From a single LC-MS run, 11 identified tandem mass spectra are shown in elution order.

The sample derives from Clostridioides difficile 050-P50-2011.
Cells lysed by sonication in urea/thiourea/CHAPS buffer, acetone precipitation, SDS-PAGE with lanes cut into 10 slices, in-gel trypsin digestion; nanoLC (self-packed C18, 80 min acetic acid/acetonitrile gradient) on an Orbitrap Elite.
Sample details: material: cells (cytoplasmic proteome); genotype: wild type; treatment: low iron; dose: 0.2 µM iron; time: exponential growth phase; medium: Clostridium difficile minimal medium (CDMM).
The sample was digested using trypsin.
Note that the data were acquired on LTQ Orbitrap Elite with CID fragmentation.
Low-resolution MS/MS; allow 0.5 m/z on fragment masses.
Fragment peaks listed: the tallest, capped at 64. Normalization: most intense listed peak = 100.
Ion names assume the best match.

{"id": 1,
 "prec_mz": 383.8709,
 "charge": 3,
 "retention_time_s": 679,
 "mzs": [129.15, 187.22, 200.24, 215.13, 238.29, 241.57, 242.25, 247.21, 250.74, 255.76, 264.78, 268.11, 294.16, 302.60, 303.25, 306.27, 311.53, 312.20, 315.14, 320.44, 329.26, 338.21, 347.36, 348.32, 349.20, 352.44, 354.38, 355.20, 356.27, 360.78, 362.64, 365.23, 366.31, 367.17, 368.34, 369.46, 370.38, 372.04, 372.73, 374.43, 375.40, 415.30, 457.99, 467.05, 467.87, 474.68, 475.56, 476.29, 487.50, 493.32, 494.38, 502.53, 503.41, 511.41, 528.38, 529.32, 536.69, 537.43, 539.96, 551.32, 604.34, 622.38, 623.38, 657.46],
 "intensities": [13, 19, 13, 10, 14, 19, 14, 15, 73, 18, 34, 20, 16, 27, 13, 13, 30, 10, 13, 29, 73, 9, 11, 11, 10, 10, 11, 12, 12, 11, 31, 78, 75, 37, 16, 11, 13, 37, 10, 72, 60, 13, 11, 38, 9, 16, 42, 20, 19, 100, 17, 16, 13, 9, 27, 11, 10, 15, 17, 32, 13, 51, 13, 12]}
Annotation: b2 200.24, b5 2+ 264.78, y2 294.16, b6 2+ 329.26, y3 365.23, b4 415.30, y4 493.32, y4 isotope 494.38, b9 2+ 502.53, b5 528.38, b5 isotope 529.32, y9 2+ 539.96, y5 622.38, y5 isotope 623.38, b6 657.46
Possible identities:
1. AKQSLEQAM[Oxidation]K	very high, 99%
Modified residues: oxidation on M9
Elemental formula: C47H84N14O17S
Bonds covered: 8 of 9
Measured neutral mass: 1148.591 Da
Residues whose order the peaks leave open: Q3-S4

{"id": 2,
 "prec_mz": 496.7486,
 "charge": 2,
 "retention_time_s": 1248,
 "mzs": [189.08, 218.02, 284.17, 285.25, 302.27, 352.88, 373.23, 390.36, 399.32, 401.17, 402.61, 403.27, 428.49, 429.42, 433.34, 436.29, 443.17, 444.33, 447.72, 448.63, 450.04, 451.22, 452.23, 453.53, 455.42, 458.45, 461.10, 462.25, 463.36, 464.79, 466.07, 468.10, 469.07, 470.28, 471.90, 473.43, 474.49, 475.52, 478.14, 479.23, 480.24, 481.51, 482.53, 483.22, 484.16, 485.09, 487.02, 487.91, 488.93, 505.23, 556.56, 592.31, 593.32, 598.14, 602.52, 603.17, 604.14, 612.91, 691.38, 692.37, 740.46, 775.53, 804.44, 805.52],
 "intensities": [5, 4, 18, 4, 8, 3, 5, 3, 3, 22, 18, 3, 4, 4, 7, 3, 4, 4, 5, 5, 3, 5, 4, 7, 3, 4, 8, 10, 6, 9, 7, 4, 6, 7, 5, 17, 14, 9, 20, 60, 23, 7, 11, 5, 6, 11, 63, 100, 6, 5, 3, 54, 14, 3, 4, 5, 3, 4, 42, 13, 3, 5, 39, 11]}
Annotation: b2 189.08, b3-H2O 284.17, b3 302.27, y4 390.36, b4 401.17, b5-H2O 470.28, parent-H2O 2+ 487.91, y5 505.23, y6 592.31, y6 isotope 593.32, y7 691.38, y7 isotope 692.37, b8 775.53, y8 804.44, y8 isotope 805.52
Possible identities:
1. STLVSDGDAK	very high, 99%
Modified residues: none
Elemental formula: C40H69N11O18
Bonds covered: 6 of 9
Measured neutral mass: 991.483 Da
Residues whose order the peaks leave open: S1-T2, G7-D8, A9-K10

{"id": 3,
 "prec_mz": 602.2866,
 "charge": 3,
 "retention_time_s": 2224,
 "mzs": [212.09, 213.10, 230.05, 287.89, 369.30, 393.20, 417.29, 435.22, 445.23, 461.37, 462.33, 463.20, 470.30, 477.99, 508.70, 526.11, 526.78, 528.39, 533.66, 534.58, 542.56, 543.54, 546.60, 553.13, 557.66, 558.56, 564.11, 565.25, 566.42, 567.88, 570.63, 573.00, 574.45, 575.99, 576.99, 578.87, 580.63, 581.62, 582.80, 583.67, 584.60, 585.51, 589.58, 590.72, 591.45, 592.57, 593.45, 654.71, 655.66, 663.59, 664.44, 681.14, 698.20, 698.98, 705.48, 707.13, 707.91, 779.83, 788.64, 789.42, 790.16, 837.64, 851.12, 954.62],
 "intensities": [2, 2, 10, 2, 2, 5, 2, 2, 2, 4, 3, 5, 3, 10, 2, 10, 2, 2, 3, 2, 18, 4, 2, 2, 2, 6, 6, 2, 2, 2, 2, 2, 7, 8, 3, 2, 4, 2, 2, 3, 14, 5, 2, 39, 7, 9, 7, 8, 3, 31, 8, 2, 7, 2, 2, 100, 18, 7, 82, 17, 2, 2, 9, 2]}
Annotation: b2-H2O 212.09, b2 230.05, b3 393.20, y4 461.37, b4-NH3 463.20, y8 2+ 477.99, y13 3+ 526.11, y9 2+ 542.56, y5 574.45, y11 2+ 663.59, y12 2+ 707.13, y13 2+ 788.64, b7 851.12, y8 954.62
Possible identities:
1. DNYSELENHEIASKR	very high, 99%
Modified residues: none
Elemental formula: C75H117N23O29
Bonds covered: 7 of 14
Measured neutral mass: 1803.838 Da
Residues whose order the peaks leave open: D1-N2, E5-L6, N8-E10, A12-R15

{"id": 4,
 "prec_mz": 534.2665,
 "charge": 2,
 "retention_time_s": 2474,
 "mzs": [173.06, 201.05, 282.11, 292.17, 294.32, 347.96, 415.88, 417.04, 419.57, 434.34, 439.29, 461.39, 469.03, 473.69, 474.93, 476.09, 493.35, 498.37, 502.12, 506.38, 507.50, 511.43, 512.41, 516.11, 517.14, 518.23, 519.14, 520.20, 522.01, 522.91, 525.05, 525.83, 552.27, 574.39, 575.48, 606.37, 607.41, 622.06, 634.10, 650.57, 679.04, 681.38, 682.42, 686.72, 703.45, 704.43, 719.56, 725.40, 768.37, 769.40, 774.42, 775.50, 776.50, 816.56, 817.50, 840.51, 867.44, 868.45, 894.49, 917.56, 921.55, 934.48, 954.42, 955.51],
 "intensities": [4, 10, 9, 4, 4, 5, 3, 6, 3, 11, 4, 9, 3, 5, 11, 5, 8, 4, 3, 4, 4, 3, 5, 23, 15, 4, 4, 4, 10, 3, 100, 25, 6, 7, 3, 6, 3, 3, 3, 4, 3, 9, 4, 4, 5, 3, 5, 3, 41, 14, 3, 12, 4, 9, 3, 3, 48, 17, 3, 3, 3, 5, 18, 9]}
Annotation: a2 173.06, b2 201.05, b3-H2O 282.11, y2 294.32, y7 2+ 434.34, parent-H2O 2+ 525.05, y4 552.27, y5 681.38, y5 isotope 682.42, y6 768.37, y6 isotope 769.40, b7 774.42, y7 867.44, y7 isotope 868.45, b8 921.55, y8 954.42, y8 isotope 955.51
Possible identities:
1. ISVSEEEFK	very high, 99%
Modified residues: none
Elemental formula: C47H74N10O18
Bonds covered: 7 of 8
Measured neutral mass: 1066.518 Da
Residues whose order the peaks leave open: none

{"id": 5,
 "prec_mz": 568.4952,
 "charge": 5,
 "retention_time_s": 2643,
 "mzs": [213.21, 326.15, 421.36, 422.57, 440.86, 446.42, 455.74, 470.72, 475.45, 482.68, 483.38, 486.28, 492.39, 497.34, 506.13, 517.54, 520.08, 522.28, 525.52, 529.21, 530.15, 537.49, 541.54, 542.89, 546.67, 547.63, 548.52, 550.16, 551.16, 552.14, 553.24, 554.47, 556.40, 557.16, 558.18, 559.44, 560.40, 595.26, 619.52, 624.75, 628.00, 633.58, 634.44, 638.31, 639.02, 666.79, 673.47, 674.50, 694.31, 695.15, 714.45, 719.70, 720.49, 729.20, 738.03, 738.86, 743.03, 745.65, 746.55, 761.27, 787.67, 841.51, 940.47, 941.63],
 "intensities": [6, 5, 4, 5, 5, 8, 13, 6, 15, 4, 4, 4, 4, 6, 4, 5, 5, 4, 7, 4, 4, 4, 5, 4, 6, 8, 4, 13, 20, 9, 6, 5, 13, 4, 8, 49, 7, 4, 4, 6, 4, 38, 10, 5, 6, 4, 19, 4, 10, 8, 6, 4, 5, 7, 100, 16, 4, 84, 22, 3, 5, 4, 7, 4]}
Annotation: b12 2+ 633.58, y11 2+ 673.47, y12 2+ 738.03, b9 940.47, b9 isotope 941.63
Possible identities:
1. ILASNKDVVPNNVEENNEQDKVEIK	high, 90%
Modified residues: none
Elemental formula: C120H200N34O45
Bonds covered: 4 of 24
Measured neutral mass: 2837.440 Da
Residues whose order the peaks leave open: I1-V9, P10-N12, E15-K25

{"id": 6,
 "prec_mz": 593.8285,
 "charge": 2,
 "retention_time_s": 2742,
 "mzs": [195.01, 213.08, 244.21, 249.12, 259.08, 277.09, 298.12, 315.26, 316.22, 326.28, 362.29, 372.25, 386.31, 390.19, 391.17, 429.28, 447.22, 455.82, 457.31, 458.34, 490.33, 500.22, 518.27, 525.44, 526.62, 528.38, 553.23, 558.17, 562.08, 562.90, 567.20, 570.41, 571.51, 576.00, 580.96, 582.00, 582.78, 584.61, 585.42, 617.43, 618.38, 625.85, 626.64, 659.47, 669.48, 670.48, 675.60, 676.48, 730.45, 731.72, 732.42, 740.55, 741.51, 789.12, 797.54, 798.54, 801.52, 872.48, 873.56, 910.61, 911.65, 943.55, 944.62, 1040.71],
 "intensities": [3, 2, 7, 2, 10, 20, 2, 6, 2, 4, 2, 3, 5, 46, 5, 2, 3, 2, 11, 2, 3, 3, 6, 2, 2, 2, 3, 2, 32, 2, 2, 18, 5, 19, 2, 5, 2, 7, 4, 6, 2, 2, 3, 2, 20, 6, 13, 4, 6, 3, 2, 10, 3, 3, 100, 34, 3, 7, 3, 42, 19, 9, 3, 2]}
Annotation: y2 244.21, a2 249.12, b2-H2O 259.08, b2 277.09, y3-NH3 298.12, y3 315.26, b3-H2O 372.25, y4 386.31, b3 390.19, b3 isotope 391.17, b4-H2O 429.28, b4 447.22, y5 457.31, y5 isotope 458.34, a5 490.33, b5-H2O 500.22, b5 518.27, y6 570.41, y6 isotope 571.51, b6 617.43, b6 isotope 618.38, y7 669.48, y7 isotope 670.48, b7 730.45, y8 740.55, y8 isotope 741.51, y9 797.54, y9 isotope 798.54, b8 801.52, b9 872.48, b9 isotope 873.56, y10 910.61, y10 isotope 911.65, b10 943.55, b10 isotope 944.62
Possible identities:
1. M[Oxidation]EIGAVIAAAPK	very high, 99%
Modified residues: oxidation on M1
Elemental formula: C52H91N13O16S
Bonds covered: 9 of 11
Measured neutral mass: 1185.642 Da
Residues whose order the peaks leave open: M1-E2, P11-K12

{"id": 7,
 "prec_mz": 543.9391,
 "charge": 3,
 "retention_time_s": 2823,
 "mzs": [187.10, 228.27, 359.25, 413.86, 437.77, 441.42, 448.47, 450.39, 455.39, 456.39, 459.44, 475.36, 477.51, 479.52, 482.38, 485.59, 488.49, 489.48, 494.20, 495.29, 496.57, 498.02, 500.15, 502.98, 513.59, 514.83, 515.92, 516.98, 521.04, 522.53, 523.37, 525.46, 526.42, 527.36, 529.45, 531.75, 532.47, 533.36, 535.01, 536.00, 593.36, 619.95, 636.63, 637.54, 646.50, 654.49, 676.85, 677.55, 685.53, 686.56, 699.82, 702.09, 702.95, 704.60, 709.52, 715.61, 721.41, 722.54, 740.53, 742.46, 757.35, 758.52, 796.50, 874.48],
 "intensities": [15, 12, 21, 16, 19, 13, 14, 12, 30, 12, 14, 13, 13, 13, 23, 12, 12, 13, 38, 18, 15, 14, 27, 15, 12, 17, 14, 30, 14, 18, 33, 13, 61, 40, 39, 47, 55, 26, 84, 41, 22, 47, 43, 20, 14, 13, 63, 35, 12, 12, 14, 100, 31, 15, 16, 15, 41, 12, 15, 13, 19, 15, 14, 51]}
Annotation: b2 228.27, b3 359.25, b8 2+ 455.39, y8 2+ 475.36, y4 494.20, y5 593.36, y11 2+ 636.63, y12 2+ 702.09, y6 721.41, y6 isotope 722.54, b13 2+ 742.46, b7 796.50
Possible identities:
1. NIMPPQDIQVAM[Oxidation]EK	very high, 99%
Modified residues: oxidation on M12
Elemental formula: C69H116N18O23S2
Bonds covered: 8 of 13
Measured neutral mass: 1628.795 Da
Residues whose order the peaks leave open: N1-I2, P4-Q6, A11-E13

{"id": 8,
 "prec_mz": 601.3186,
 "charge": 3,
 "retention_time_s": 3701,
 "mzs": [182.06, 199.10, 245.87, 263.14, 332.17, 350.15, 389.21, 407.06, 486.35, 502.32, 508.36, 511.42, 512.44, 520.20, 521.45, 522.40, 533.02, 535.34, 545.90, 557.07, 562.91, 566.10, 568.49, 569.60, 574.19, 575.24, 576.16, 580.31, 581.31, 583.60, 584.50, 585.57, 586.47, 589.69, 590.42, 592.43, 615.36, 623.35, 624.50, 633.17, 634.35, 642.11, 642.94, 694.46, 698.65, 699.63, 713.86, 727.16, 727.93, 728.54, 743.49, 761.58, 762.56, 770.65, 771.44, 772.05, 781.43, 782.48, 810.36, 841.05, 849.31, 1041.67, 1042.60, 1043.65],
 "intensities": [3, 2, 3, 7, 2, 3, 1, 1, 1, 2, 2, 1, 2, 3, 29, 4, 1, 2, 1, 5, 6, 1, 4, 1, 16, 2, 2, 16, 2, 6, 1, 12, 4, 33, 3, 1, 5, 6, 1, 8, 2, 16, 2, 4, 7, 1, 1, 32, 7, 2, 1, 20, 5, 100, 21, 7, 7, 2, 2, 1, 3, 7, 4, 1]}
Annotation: b2 263.14, b3 350.15, b5 520.20, y9 2+ 521.45, y10 2+ 585.57, b11 2+ 590.42, b6-H2O 615.36, y5 623.35, y5 isotope 624.50, y11 2+ 642.11, y6 694.46, y12 2+ 698.65, y13 2+ 727.16, b7 or y14-H2O 2+ 761.58, y14 2+ 770.65, y7 781.43, y7 isotope 782.48, y9 1041.67, y9 isotope 1042.60
Possible identities:
1. DM[Oxidation]SGLLKPYSAYTLVK	very high, 99%
Modified residues: oxidation on M2
Elemental formula: C82H132N18O25S
Bonds covered: 9 of 15
Measured neutral mass: 1800.934 Da
Residues whose order the peaks leave open: D1-M2, P8-Y9, Y12-K16

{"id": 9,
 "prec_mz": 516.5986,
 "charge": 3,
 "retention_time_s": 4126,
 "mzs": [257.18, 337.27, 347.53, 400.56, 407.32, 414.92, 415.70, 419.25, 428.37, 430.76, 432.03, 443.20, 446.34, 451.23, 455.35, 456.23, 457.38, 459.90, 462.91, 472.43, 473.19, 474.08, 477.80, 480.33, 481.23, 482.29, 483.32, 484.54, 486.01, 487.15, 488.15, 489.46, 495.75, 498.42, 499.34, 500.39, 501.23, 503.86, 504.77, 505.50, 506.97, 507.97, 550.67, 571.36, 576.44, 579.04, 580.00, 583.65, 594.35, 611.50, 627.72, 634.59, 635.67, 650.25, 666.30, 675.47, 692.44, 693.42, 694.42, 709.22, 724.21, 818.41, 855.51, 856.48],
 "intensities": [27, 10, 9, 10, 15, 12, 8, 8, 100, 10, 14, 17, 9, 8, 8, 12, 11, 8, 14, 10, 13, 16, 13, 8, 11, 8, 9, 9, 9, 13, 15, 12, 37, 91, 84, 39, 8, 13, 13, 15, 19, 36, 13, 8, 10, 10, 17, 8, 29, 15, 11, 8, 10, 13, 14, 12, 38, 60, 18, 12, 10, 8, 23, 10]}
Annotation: y3 407.32, y7-H2O 2+ 419.25, y7 2+ 428.37, y8 2+ 477.80, b5 594.35, y6 692.44, b6 693.42, b6 isotope 694.42, y7 855.51
Possible identities:
1. LFM[Oxidation]SVVYGDLLM[Oxidation]K	high, 90%
Modified residues: oxidation on M3 and oxidation on M12
Elemental formula: C71H114N14O20S2
Bonds covered: 4 of 12
Measured neutral mass: 1546.774 Da
Residues whose order the peaks leave open: L1-V5, G8-L10, L11-K13

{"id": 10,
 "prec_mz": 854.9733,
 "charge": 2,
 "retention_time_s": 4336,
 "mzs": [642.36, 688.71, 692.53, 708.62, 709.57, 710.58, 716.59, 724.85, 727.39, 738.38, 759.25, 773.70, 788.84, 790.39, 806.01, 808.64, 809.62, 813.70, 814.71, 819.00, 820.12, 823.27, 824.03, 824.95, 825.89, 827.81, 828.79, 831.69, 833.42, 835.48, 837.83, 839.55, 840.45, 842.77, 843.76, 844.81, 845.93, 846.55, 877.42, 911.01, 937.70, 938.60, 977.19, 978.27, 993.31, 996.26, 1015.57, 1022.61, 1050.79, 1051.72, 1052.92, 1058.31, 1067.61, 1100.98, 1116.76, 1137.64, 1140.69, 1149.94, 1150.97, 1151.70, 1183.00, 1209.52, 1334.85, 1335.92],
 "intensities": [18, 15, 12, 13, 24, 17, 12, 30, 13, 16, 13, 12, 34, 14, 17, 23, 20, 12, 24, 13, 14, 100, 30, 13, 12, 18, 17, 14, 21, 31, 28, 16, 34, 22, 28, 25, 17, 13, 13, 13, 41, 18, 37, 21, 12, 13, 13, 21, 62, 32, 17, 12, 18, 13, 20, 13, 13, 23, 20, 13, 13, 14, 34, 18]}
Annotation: b6-NH3 642.36, y7-NH3 692.53, y7 709.57, y8 808.64, y9 937.70, y9 isotope 938.60, y10 1050.79, y10 isotope 1051.72, b10 1137.64, y11 1149.94, y11 isotope 1150.97, y13 1334.85, y13 isotope 1335.92
Possible identities:
1. M[Oxidation]NIGQVLEVHLGLAAK	very high, 99%
Modified residues: oxidation on M1
Elemental formula: C75H129N21O22S
Bonds covered: 7 of 15
Measured neutral mass: 1707.932 Da
Residues whose order the peaks leave open: M1-I3, G4-Q5, L11-K16

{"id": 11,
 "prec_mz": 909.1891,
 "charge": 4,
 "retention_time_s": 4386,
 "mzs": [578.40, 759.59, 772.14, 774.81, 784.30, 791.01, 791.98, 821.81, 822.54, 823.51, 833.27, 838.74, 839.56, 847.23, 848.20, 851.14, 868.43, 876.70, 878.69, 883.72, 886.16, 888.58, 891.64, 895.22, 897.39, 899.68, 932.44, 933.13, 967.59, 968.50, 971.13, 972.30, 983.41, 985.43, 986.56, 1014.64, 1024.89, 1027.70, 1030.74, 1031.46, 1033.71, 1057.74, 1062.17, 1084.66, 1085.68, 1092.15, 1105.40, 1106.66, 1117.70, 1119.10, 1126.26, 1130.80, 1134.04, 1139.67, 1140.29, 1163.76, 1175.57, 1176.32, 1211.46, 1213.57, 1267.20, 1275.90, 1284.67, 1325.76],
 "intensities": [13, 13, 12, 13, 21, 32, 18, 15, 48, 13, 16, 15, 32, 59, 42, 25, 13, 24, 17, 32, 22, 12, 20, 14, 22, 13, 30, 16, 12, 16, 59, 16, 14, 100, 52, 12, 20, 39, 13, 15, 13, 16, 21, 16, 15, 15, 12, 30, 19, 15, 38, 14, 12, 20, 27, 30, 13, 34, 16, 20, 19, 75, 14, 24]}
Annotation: y5 578.40, b15 2+ 791.01, y7 822.54, y7 isotope 823.51, y16 2+ 886.16, b18 2+ 932.44, y18 2+ 971.13, y8 985.43, y8 isotope 986.56, y19 2+ 1027.70, b10 1031.46, b20 2+ 1033.71, b21 2+ 1062.17, y9 1084.66, b22 2+ 1126.26, b23 2+ 1175.57, b24 2+ 1211.46, y10 1213.57, b25 2+ 1275.90, y11 1284.67
Possible identities:
1. ITTEAAHGYSSYGNQIGLTTGQVAEVYDENFVAK	high, 90%
Modified residues: none
Elemental formula: C160H241N41O56
Bonds covered: 13 of 33
Measured neutral mass: 3632.727 Da
Residues whose order the peaks leave open: I1-S10, S11-Q15, G17-L18, D28-E29, N30-K34